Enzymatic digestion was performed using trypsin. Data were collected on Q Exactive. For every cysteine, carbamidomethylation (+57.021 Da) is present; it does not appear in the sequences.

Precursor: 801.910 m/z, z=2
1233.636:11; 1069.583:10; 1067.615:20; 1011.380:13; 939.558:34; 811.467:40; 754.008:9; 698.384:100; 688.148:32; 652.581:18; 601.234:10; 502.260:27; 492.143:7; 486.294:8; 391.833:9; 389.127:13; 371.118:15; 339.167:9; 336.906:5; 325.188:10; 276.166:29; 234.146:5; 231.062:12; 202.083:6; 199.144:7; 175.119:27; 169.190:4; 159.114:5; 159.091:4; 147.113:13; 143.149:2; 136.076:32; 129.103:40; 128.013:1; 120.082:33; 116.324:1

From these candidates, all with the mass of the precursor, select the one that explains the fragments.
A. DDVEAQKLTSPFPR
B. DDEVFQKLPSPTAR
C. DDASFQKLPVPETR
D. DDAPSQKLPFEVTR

Answer: C

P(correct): 99%
Identified fragments: y1 = 175.119, y2 = 276.166, y4 = 502.260, y6 = 698.384, y7 = 811.467, y8 = 939.558, y9 = 1067.615, b2 = 231.062, b4 = 389.127, b4-H2O = 371.118, imm F = 120.082